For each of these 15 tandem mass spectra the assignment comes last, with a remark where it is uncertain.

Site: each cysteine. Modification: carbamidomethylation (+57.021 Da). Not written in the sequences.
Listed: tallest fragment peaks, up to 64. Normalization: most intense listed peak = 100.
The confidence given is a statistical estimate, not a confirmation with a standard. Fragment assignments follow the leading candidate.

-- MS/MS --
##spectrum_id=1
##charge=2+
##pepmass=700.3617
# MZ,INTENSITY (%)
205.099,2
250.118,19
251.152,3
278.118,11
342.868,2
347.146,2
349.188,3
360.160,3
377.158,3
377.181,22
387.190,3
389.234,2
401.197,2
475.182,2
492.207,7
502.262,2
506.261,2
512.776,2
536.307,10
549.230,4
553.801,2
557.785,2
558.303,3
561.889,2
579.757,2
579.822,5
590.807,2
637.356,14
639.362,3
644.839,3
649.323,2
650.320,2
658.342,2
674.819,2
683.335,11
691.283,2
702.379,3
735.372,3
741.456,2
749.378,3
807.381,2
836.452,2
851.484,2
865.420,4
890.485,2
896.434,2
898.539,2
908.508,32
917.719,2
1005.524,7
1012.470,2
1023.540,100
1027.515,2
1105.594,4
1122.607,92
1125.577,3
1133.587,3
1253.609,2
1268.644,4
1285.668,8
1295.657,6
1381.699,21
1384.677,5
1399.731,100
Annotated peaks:
ion	m/z
y3 +LEK	389.234
y4 +F	536.307
y5 +T	637.356
y6 +K(hib)	851.484
y7 +G	908.508
y8 +N(deam)	1023.540
y9 +V	1122.607
y10 +Y	1285.668
b2 +NY	278.118
b3 +V	377.181
b4 +N(deam)	492.207
b5 +G	549.230
b10	1253.609
y7-18	890.485
y8-18	1005.524
y9-17	1105.594
y10-17	1268.644
b3-17	360.160
b4-17	475.182
a2	250.118
a3	349.188
int(N(deam)GK(hib))	387.190
ID: NYVN(deam)GK(hib)TFLEK
Assignment confidence: 90%
Modifications: deamidation on N4 and hydroxyisobutyrylation on K6
Molecular formula: C64H98N14O21
Cleavages seen: 9 of 10

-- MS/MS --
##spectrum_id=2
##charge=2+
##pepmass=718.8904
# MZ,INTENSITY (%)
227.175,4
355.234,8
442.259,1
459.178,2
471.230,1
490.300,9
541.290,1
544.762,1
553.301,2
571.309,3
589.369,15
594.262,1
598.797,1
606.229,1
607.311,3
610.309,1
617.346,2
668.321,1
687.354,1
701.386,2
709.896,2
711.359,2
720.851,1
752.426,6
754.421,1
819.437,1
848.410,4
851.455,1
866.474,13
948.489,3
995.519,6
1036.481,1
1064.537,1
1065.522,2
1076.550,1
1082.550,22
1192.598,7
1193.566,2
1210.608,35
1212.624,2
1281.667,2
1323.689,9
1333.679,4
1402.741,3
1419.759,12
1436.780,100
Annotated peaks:
ion	m/z
y3 +TK(hib)R	490.300
y4 +V	589.369
y5 +Y	752.426
y6 +N	866.474
y7 +E	995.519
y8 +S	1082.550
y9 +Q	1210.608
y10 +L	1323.689
b2 +LL	227.175
b3 +Q	355.234
b5 +SE	571.309
b7 +NY	848.410
y8-18	1064.537
y8-17	1065.522
y9-18	1192.598
b5-18	553.301
b6-17	668.321
p	1436.780
ID: LLQSENYVTK(hib)R
Assignment confidence: 90%
Modifications: hydroxyisobutyrylation on K10
Molecular formula: C63H105N17O21
Cleavages seen: 8 of 10

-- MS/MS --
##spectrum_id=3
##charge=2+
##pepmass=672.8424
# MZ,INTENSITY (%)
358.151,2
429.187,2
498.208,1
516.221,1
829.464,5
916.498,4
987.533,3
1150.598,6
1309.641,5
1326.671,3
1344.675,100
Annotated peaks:
ion	m/z
y6	829.464
y7 +S	916.498
y8 +A	987.533
y9 +Y	1150.598
b3 +GHY	358.151
b4 +A	429.187
b5 +S	516.221
b5-18	498.208
p	1344.675
ID: GHYASPEIK(hib)EK
Assignment confidence: 40%

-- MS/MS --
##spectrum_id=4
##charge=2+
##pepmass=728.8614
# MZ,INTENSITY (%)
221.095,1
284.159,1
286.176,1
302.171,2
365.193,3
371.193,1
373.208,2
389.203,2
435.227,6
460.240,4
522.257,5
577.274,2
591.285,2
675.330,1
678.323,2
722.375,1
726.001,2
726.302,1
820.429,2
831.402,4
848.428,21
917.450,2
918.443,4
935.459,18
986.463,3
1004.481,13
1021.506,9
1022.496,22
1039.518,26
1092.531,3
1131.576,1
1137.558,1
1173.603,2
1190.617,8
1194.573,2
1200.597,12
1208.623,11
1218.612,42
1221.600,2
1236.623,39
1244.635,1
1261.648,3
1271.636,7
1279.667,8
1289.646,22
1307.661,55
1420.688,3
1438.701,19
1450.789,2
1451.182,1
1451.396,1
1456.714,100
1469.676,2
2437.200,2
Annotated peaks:
ion	m/z
y2 +AM	221.095
y3 +K(hib)	435.227
y4 +S	522.257
y6 +IS	722.375
y10	1092.531
b3 +QVH	365.193
b5 +PD	577.274
b6 +T	678.323
b8 +GI	848.428
b9 +S	935.459
b10 +S	1022.496
b11 +K(hib)	1236.623
b12 +A	1307.661
y5-18	591.285
b8-17	831.402
b9-18	917.450
b9-17	918.443
b10-18	1004.481
b11-18	1218.612
b12-18	1289.646
a8	820.429
a11	1208.623
a12	1279.667
p	1456.714
int(SK(hib)-18)	284.159
int(K(hib)A)	286.176
int(SK(hib))	302.171
int(SSK(hib)-18)	371.193
int(SK(hib)A)	373.208
int(SSK(hib))	389.203
int(SSK(hib)A)	460.240
ID: QVHPDTGISSK(hib)AM
Assignment confidence: 90%
Modifications: hydroxyisobutyrylation on K11
Molecular formula: C61H101N17O22S
Cleavages seen: 9 of 12

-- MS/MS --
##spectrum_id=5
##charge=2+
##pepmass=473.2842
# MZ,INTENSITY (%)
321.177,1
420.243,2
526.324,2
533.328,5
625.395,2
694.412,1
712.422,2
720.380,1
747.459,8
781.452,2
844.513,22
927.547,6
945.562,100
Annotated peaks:
ion	m/z
y3 +SSK	321.177
y4 +V	420.243
y5 +I	533.328
y6 +K(hib)	747.459
y7 +P	844.513
b4	526.324
b5 +V	625.395
b6 +S	712.422
b6-18	694.412
b7-18	781.452
p	945.562
ID: TPK(hib)IVSSK
Assignment confidence: 85%
Modifications: hydroxyisobutyrylation on K3
Molecular formula: C42H76N10O14
Cleavages seen: 6 of 7

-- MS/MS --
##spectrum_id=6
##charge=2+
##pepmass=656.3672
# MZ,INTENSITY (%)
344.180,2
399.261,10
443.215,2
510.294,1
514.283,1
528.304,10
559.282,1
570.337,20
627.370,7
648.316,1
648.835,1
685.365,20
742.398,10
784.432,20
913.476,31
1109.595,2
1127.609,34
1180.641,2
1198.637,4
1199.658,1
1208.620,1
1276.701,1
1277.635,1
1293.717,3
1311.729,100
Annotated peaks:
ion	m/z
y5	570.337
y6 +D	685.365
y7 +V	784.432
y8 +E	913.476
y9 +K(hib)	1127.609
y10 +A	1198.637
b3 +LAK(hib)	399.261
b4 +E	528.304
b5 +V	627.370
b6 +D	742.398
y9-18	1109.595
y10-18	1180.641
b4-18	510.294
p	1311.729
int(K(hib)E)	344.180
ID: LAK(hib)EVDPQGLR
Assignment confidence: 90%
Modifications: hydroxyisobutyrylation on K3
Molecular formula: C57H98N16O19
Cleavages seen: 6 of 10

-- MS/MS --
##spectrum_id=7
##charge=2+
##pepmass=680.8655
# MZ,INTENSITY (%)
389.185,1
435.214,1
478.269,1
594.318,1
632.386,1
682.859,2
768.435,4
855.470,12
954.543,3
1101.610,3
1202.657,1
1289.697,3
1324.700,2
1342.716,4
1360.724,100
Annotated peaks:
ion	m/z
y5	768.435
y6 +S	855.470
y7 +V	954.543
y8 +F	1101.610
y9 +T	1202.657
y10 +S	1289.697
b4-18	389.185
p	1360.724
ID: ASTFVSHEK(hib)LR
Assignment confidence: 85%
Modifications: hydroxyisobutyrylation on K9
Molecular formula: C60H97N17O19
Cleavages seen: 6 of 10

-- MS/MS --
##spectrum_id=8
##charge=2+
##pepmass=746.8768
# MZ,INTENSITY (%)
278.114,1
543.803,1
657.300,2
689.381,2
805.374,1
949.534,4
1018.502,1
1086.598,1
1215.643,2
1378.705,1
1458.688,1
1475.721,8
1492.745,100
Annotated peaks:
ion	m/z
y5	689.381
y7 +LF	949.534
y8 +H	1086.598
y8^2+	543.803
y9 +E	1215.643
y10 +Y	1378.705
b2 +NY	278.114
b5 +EHL	657.300
b7 +FK(hib)	1018.502
p	1492.745
ID: NYEHLFK(hib)VNDK
Assignment confidence: 40%

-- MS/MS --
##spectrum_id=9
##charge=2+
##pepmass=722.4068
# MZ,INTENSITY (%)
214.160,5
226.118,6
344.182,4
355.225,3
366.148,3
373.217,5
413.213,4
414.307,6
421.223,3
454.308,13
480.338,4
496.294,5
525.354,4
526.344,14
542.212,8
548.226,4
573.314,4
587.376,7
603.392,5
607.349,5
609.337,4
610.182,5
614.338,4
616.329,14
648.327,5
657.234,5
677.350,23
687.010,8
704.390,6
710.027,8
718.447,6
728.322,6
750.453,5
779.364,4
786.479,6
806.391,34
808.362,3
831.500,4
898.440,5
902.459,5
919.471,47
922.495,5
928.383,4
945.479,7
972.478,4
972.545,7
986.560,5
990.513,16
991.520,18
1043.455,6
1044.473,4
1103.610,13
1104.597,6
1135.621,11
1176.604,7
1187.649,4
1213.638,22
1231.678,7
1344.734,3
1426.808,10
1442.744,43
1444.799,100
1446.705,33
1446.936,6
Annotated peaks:
ion	m/z
y5	677.350
y6 +E	806.391
y7 +L	919.471
y8 +A	990.513
y9 +L	1103.610
y10^2+ +Q	616.329
y11 +L	1344.734
b4	454.308
y7-17	902.459
y10-18	1213.638
b7-17	750.453
y8 iso1	991.520
ID: VLQLALEKDNSK(hib)
Assignment confidence: 55%
Other contenders: VLQLALEK(hib)DNSK (prob. 35%)

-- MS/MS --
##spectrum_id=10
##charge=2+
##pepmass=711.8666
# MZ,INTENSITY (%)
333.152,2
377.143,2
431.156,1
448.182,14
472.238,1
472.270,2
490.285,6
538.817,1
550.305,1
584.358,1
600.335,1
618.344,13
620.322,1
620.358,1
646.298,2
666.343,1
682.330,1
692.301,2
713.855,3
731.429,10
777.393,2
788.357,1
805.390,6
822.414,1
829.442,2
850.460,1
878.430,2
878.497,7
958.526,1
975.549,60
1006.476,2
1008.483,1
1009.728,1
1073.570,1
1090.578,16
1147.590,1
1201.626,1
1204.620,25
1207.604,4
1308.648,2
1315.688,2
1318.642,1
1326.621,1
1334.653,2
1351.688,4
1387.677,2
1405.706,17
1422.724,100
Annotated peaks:
ion	m/z
y3 +K(hib)EK	490.285
y4 +Q	618.344
y5 +I	731.429
y6 +F	878.497
y7 +P	975.549
y8 +D	1090.578
y9 +N	1204.620
y10 +F	1351.688
b3 +AFN	333.152
b4 +D	448.182
b6 +PF	692.301
b7 +I	805.390
y4-18	600.335
y7-17	958.526
y10-17	1334.653
b4-17	431.156
b7-17	788.357
a7	777.393
p	1422.724
int(FND)	377.143
int(QK(hib)E)	472.238
int(PFIQK(hib)E)	829.442
ID: AFNDPFIQK(hib)EK
Assignment confidence: 90%
Modifications: hydroxyisobutyrylation on K9
Molecular formula: C66H99N15O20
Cleavages seen: 8 of 10

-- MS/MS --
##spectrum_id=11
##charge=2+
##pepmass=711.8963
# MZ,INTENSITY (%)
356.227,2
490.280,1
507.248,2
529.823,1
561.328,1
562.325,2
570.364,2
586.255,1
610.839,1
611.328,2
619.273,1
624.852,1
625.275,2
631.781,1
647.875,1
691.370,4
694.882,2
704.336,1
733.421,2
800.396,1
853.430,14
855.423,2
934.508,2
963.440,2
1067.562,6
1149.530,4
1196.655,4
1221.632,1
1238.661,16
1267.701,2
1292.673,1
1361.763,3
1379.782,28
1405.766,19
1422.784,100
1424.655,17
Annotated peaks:
ion	m/z
y7	853.430
y8 +K(hib)	1067.562
b3 +NKL	356.227
b4 +K(hib)	570.364
p	1422.784
ID: NKLK(hib)SFTELEK
Assignment confidence: 40%

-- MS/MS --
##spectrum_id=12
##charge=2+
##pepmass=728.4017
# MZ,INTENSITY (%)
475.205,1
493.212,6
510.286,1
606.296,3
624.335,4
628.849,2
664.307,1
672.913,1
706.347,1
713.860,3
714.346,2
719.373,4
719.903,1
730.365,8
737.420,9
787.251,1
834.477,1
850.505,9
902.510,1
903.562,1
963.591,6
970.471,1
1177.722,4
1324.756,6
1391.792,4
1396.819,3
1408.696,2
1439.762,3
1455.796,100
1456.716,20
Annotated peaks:
ion	m/z
y4	510.286
y5 +N	624.335
y6 +I	737.420
y7 +I	850.505
y8 +L	963.591
y9 +K(hib)	1177.722
y10 +M(ox)	1324.756
b3 +MM(ox)K(hib)	493.212
b4 +L	606.296
b5 +I	719.373
b3-18	475.205
p	1455.796
ID: MM(ox)K(hib)LIINSLYK
Assignment confidence: 70%
Other contenders: M(ox)MK(hib)LIINSLYK (prob. 20%)

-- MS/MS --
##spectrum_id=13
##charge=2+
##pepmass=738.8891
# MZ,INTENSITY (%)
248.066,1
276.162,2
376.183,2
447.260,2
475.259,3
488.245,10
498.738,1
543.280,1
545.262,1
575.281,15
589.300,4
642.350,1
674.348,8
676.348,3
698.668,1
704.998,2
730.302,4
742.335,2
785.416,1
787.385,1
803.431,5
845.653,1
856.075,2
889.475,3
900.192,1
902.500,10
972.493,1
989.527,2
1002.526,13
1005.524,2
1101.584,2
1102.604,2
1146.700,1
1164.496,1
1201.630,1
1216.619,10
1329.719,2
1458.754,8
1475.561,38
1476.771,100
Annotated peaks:
ion	m/z
y2 +TR	276.162
y4 +PD	488.245
y5 +S	575.281
y6 +V	674.348
y8 +NK(hib)	1002.526
y9 +V	1101.584
y10 +D	1216.619
y11 +L	1329.719
b3 +FLD	376.183
b4 +V	475.259
b5 +N	589.300
b6 +K(hib)	803.431
b7 +V	902.500
b8 +S	989.527
b10 +PD	1201.630
b6-18	785.416
b8-17	972.493
a4	447.260
p	1476.771
int(DVNK(hib))	543.280
ID: FLDVNK(hib)VSPDTR
Assignment confidence: 90%
Modifications: hydroxyisobutyrylation on K6
Molecular formula: C65H105N17O22
Cleavages seen: 9 of 11

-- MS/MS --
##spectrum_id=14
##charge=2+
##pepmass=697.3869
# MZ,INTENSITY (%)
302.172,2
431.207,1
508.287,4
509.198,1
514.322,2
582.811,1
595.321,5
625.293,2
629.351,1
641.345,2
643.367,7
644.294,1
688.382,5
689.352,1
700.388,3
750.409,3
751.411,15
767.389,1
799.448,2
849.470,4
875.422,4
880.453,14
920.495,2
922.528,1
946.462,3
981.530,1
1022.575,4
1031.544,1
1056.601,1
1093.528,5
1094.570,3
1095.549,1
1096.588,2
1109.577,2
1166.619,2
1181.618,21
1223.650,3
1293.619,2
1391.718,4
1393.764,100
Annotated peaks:
ion	m/z
y4	508.287
y5 +S	595.321
y7 +GV	751.411
y8 +E	880.453
y10 +SK(hib)	1181.618
b4	514.322
b5 +E	643.367
b6 +G	700.388
b10	1056.601
p-18^2+	688.382
p	1393.764
ID: IVSK(hib)EGVSGLYR
Assignment confidence: 90%
Modifications: hydroxyisobutyrylation on K4
Molecular formula: C62H104N16O20
Cleavages seen: 7 of 11

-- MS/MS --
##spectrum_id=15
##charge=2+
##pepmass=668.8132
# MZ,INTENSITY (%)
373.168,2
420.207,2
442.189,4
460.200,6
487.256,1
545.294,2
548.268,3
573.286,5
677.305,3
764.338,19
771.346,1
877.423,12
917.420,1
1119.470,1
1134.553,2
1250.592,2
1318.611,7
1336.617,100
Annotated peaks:
ion	m/z
y4	420.207
y5 +Q	548.268
y6 +E	677.305
y7 +S	764.338
y8 +I	877.423
y10 +GK(lac)	1134.553
b4	460.200
b5 +I	573.286
b8 +SEQ	917.420
b10 +SD	1119.470
b4-18	442.189
b7-18	771.346
a5	545.294
p	1336.617
int(DGK(lac))	373.168
ID: SDGK(lac)ISEQSDAK
Assignment confidence: 90%
Modifications: lactylation on K4
Molecular formula: C53H89N15O25
Cleavages seen: 7 of 11

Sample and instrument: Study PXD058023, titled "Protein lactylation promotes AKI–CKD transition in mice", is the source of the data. Origin (species): Mus musculus. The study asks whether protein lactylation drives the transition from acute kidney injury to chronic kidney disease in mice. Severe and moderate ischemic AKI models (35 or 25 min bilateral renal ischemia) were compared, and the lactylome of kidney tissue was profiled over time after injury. Enzymatic digestion was performed using trypsin. Data acquired on timsTOF Pro. Charge deconvolution was applied to those fragments whose charge was readable.